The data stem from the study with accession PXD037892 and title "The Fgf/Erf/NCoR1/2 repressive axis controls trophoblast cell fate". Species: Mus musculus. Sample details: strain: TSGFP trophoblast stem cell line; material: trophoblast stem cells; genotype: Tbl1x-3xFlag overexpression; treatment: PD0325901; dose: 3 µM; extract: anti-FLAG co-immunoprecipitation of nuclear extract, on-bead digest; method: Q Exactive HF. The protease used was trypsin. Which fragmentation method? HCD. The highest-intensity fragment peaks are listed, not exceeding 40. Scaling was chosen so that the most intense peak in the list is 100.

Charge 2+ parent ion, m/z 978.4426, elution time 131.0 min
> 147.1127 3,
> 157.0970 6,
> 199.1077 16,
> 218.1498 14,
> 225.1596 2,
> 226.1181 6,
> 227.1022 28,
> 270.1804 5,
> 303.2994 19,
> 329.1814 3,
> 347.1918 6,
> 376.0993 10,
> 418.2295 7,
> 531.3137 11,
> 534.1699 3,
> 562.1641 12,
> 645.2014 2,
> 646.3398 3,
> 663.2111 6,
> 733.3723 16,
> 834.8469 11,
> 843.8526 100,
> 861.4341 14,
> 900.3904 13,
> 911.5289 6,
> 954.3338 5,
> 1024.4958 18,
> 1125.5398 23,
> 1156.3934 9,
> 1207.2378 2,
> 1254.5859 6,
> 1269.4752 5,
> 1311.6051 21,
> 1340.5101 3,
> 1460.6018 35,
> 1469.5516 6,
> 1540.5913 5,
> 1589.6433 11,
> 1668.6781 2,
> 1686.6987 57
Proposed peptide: GVIPEC[+45.9877]GETYQSDLAEAK
Assignment confidence: confident
Formula: C82H130N20O31S2; Monoisotopic mass: 1954.8652 Da; Bond coverage: 16 of 17; Protein match: Ras GTPase-activating-like protein IQGAP1 (Iqgap1, Q9JKF1); Position in protein: 655-672; Precursor neutral mass: 1954.871 Da; Termini: one end was not made by the enzyme; Stretches of unproven order: G1-V2
Fragment annotation: y1 at 147.1127 | y2 at 218.1498 | y3 at 347.1918 | y4 at 418.2295 | y5 at 531.3137 | y6 at 646.3398 | y7 at 733.3723 | y8 at 861.4341 | y9 at 1024.4958 | y10 at 1125.5398 | y11 at 1254.5859 | y12 at 1311.6051 | y13 at 1460.6018 | y14 at 1589.6433 | y15 at 1686.6987 | y15++ at 843.8526 | y16++ at 900.3904 | b2 at 157.0970 | b3 at 270.1804 | y3-H2O at 329.1814 | y15-H2O at 1668.6781 | y15-H2O++ at 834.8469 | internal PE-CO at 199.1077 | internal PE at 227.1022 | internal PEC[+45.9877] at 376.0993 | internal PEC[+45.9877]GE at 562.1641 | internal PEC[+45.9877]GET at 663.2111